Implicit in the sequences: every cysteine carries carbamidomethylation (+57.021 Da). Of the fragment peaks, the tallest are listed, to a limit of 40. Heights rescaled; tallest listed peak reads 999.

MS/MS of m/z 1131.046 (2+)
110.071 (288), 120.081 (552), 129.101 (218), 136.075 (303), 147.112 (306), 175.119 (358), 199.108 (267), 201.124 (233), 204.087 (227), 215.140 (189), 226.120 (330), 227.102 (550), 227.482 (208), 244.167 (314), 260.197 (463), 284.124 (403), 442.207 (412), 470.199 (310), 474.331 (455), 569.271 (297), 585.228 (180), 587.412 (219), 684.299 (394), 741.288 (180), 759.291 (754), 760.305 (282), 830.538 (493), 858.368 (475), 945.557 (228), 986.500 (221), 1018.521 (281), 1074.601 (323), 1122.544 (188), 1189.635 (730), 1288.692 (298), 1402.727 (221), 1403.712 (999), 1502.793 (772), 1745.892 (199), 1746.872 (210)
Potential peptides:
- SSDPEGWVDVDEN[Deamidated]SGVITILK (near certain, 99%)
Mods: deamidation on N13; Chemical formula: C98H153N23O38; Calculated monoisotopic mass: 2260.0747 Da; Explained intensity: 67%; Backbone bonds with an ion: 13 of 20; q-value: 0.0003; Taxon: Bos taurus; Precursor neutral mass: 2260.077 Da; Residues whose order the peaks leave open: S1-D3, P4-E5, G6-W7, S14-V16, T18-I19
Fragment ions:
110.071 288 ?
120.081 552 ?
129.101 218 y1-H2O
136.075 303 ?
147.112 306 y1
175.119 358 ?
199.108 267 internal-PE-CO
201.124 233 ?
204.087 227 ?
215.140 189 internal-IT
226.120 330 ?
227.102 550 internal-PE
227.482 208 ?
244.167 314 ?
260.197 463 y2
284.124 403 internal-PEG
442.207 412 ?
470.199 310 ?
474.331 455 y4
569.271 297 internal-PEGWV
585.228 180 ?
587.412 219 y5
684.299 394 internal-PEGWVD
741.288 180 b7-H2O
759.291 754 b7
760.305 282 ?
830.538 493 y8
858.368 475 b8
945.557 228 y9
986.500 221 y18 2+
1018.521 281 ?
1074.601 323 y10
1122.544 188 parent-NH3 2+
1189.635 730 y11
1288.692 298 y12
1402.727 221 ?
1403.712 999 y13
1502.793 772 y14
1745.892 199 y16
1746.872 210 ?

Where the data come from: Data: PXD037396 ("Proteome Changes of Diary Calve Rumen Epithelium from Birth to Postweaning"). The sample analysed here came from Bos taurus. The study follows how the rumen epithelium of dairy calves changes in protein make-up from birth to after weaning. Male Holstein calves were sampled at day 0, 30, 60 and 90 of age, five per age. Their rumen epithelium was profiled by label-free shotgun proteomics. Recorded for this sample: strain: Holstein; material: rumen epithelium. The digesting enzyme was trypsin. The instrument was Q Exactive HF, and the fragmentation method was HCD.